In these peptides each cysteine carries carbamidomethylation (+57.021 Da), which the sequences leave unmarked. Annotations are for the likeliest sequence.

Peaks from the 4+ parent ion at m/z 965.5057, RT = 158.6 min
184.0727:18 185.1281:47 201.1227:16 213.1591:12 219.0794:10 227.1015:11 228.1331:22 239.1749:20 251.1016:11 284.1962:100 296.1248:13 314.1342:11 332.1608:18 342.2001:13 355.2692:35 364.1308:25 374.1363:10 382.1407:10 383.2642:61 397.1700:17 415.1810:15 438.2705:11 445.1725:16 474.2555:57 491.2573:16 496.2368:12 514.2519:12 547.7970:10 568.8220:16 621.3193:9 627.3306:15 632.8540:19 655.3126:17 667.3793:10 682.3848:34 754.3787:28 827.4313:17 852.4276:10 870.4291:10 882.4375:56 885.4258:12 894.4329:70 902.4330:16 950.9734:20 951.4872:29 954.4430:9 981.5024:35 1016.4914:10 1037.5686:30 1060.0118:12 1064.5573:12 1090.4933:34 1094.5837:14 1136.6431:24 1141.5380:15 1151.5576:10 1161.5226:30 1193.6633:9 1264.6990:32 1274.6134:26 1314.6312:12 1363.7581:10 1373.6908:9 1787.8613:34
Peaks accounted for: 474.26 y4+ | 621.32 y5+ | 1090.49 y9+ | 1161.52 y10+ | 1274.61 y11+ | 1373.69 y12+ | 1787.86 y16+ | 894.43 y16++ | 950.97 y17++ | 1016.49 y18++ | 1060.01 y19++ | 1141.54 y20++ | 185.13 b2+ | 284.20 b3+ | 383.26 b4+ | 827.43 b8+ | 885.43 y16-H2O++ | 355.27 a4+ | 201.12 int TV | 213.16 int VL | 219.08 int M(ox)A | 227.10 int PE | 228.13 int VQ | 251.10 int YS | 296.12 int PSE-H2O | 314.13 int PSE | 332.16 int SML | 364.13 int YSM-H2O | 374.14 int PEM(ox) | 382.14 int YSM | 415.18 int PSET | 445.17 int PEM(ox)A | 514.25 int PSETV | 627.33 int PSETVI
Proposed sequence: LAVVPEM(ox)AP(ox)VVQVLVYSMLPSETVIAHSMNFPTEK
Probability correct: 50%
Not ruled out: LAVVPEM(ox)APVVQVLVYSM(ox)LPSETVIAHSMNFPTEK (35%); LAVVP(ox)EM(ox)APVVQVLVYSMLPSETVIAHSMNFPTEK (5%)
Species: Salmo salar
Precursor neutral mass: 3857.994 Da

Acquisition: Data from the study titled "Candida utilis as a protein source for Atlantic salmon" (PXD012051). Sampled organism(s): Salmo salar. Atlantic salmon were fed a fishmeal control diet or diets with soybean meal and/or Candida utilis yeast to study distal intestine responses and plasma proteome changes. Plasma from four fish per diet (fishmeal, soybean meal, soybean meal plus 200 g/kg C. utilis, fishmeal plus 200 g/kg C. utilis) was sampled after 30 days of feeding and analysed by label-free proteomics. Sample conditions: material: blood plasma. Enzyme: trypsin. Acquisition was done on Q Exactive.